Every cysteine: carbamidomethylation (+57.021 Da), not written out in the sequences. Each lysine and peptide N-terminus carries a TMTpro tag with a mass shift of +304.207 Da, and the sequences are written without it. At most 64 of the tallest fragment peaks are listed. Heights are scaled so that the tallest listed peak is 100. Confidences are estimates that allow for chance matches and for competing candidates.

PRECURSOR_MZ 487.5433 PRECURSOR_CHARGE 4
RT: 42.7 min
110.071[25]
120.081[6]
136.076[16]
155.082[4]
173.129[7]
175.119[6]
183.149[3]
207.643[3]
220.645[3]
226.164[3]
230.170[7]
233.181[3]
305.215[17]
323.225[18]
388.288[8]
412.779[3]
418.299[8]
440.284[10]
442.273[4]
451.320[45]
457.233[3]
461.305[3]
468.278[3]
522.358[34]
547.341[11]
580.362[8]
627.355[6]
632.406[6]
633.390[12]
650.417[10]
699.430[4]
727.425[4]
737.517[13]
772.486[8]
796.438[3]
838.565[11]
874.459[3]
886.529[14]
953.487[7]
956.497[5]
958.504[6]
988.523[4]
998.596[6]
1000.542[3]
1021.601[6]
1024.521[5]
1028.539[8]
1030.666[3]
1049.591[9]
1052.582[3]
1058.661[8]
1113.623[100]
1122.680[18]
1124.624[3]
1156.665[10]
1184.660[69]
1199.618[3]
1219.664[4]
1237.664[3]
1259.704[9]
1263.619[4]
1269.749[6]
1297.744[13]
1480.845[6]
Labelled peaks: 1113.623 b4; 1184.660 b5; 451.320 y1; 522.358 y2; 305.215 whole tag; 737.517 b1; 1297.744 b6; 633.390 y3-NH3; 838.565 b2; 1156.665 a5; 650.417 y3; 632.406 y3-H2O; 1269.749 a6; 998.596 b3; 226.164 y1 2+
Proposed peptide: KTCDALQAK (confidence 0.99)
Mods: only the fixed ones
Calculated monoisotopic mass: 1946.1441 Da
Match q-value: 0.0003
Source protein: proton-translocating NAD(P)(+) transhydrogenase (Nnt, A0A8I6A0P0)
Residues: 1126-1134
Measured neutral mass: 1946.144 Da
Order not shown by the fragments: none

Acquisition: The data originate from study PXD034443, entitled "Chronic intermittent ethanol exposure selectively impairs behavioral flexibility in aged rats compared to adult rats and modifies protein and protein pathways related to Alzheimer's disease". The sample is from Rattus norvegicus. Proteins were cut into peptides with trypsin. MS instrument: Q Exactive HF.